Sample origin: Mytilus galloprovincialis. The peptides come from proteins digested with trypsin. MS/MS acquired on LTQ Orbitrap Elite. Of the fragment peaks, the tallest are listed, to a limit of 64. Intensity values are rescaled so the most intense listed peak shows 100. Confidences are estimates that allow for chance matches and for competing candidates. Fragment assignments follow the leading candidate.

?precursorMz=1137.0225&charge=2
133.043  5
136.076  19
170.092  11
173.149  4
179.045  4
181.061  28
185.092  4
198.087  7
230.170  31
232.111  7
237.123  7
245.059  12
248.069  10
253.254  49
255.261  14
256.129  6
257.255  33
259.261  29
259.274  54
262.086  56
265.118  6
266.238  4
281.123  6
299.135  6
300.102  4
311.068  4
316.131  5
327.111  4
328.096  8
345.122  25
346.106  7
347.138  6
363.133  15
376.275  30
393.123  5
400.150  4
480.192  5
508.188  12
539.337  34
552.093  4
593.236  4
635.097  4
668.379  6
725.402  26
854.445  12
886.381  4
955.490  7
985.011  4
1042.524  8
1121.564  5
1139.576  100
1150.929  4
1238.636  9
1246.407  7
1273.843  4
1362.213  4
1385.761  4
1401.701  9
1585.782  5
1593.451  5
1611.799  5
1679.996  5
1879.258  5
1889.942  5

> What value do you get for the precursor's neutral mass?
With 1.00728 as the proton mass, (m/z − 1.00728) × 2 = 2272.030 Da.

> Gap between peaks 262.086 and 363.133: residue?
The match is threonine (T): gap 101.047, residue mass 101.048.

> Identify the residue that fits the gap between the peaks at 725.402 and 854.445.
A residue mass of 129.043, that of glutamate (E), matches the observed gap of 129.043.

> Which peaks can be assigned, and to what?
376.275 is y1 +K[+229.1629] | 539.337 is y2 +Y | 668.379 is y3 +E | 725.402 is y4 +G | 854.445 is y5 +E | 955.490 is y6 +T | 1042.524 is y7 +S | 1139.576 is y8 +P | 1238.636 is y9 +V | 1401.701 is y10 +Y | 262.086 is b2 +NM[+15.9949] | 363.133 is b3 +T | 1121.564 is y8-H2O | 198.087 is b2-CH4SO | 245.059 is b2-NH3 | 299.135 is b3-CH4SO | 345.122 is b3-H2O | 346.106 is b3-NH3 | 508.188 is b4-H2O | 185.092 is internal-PS | 237.123 is internal-TY-CO | 248.069 is internal-SC[+57.0215] | 265.118 is internal-TY | 347.138 is internal-SC[+57.0215]V | 133.043 is imm C(cam) | 136.076 is imm Y | 230.170 is cleaved tag

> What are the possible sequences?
{"NM[+15.9949]TYSC[+57.0215]VYVPSTEGEYK[+229.1629]": 0.99}

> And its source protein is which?
Calponin-homology (CH) domain-containing protein (MGAL_10B092334B, A0A8B6CEG0), residues 189 to 205 (other genes whose proteins hold it: 1).

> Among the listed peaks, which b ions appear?
b2 and b3.